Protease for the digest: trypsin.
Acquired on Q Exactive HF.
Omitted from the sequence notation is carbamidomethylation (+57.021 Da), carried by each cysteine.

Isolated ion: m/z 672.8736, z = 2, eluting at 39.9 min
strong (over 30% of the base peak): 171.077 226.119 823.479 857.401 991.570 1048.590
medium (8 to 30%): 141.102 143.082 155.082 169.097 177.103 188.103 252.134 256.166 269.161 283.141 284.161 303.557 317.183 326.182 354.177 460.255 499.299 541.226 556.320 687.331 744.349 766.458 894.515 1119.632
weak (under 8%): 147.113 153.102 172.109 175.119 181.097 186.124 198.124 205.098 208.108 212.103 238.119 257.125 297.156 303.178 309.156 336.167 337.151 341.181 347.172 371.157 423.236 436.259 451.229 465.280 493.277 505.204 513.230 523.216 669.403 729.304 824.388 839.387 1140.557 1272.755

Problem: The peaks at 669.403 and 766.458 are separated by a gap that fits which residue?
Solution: The peaks are 97.055 apart, matching proline (P) with residue mass 97.053.

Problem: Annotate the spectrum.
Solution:
ion	m/z
y1	175.119
y3	303.178
y5	499.299
y6	556.320
y7	669.403
y8	766.458
y9	823.479
y10	894.515
y11	991.570
y12	1048.590
y13	1119.632
b3	226.119
b4	297.156
b5	354.177
b6	451.229
b3-H2O	208.108
b5-H2O	336.167
a3	198.124
a4	269.161
a5	326.182
a6	423.236
GPAG internal	283.141
PAGPI internal	436.259
PAGPIG internal	493.277

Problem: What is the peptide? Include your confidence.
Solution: AGPAGPAGPIGPVGAR - 99%